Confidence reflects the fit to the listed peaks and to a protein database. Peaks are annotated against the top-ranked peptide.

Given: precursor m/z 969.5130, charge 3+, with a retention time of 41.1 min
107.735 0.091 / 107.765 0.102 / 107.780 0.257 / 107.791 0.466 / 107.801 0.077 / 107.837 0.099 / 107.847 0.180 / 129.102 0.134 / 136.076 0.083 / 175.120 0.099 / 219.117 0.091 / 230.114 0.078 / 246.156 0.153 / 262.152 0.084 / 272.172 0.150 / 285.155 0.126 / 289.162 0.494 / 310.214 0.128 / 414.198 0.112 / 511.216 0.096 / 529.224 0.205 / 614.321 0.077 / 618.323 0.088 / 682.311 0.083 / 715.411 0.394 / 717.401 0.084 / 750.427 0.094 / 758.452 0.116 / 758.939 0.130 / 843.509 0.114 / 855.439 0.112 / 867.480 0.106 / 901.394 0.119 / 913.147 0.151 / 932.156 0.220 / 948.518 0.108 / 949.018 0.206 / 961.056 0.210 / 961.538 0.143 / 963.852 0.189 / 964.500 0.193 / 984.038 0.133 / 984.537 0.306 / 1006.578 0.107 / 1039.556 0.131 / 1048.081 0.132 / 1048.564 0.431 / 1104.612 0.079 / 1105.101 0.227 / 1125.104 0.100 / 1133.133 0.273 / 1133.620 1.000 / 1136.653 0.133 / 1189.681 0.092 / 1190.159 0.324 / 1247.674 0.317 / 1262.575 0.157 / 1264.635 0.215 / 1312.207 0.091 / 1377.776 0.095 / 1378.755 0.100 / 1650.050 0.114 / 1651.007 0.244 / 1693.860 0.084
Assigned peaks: 175.120: y1 | 272.172: y2 | 715.411: y7 | 843.509: y8 | 1006.578: y9 | 1264.635: y11 | 948.518: y16(2+) | 984.038: y17(2+) | 1048.081: y18(2+) | 1104.612: y19(2+) | 1133.133: y20(2+) | 1189.681: y21(2+) | 285.155: b3 | 414.198: b4 | 529.224: b5 | 1039.556: y18-NH3(2+) | 511.216: b5-H2O | 682.311: b7-NH3 | 963.852: prec-NH3(3+) | 310.214: int. LVP | 136.076: imm. Y | 949.018: y16(2+) 13C | 984.537: y17(2+) 13C
Suggested sequence: LGNEDLGLQAYNKLIEEYKGSSLVPR
Conf.: 99%
Runners-up: none found
Molecular formula: C129H208N34O42
Mass error: -0.5 ppm
Cleavages seen: 14 of 25
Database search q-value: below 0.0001
Source protein: Tetratricopeptide TPR_1 repeat-containing protein (Celly_2286, F0RGB5)
Neutral mass: 2905.517 Da
Order taken from the database: L1-N3, Y11-I15, G20-V24

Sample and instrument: Species in the dataset: Cellulophaga lytica and Pseudosulfitobacter pseudonitzschiae. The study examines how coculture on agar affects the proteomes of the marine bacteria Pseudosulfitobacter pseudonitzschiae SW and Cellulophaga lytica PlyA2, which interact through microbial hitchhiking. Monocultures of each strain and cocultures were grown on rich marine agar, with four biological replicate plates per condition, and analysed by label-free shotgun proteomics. The sample: material: cells from agar colonies; medium: RMAR agar (1.2% agar). The digest was prepared with trypsin. Peptides were fragmented with HCD and the spectra were recorded on Orbitrap Exploris 480.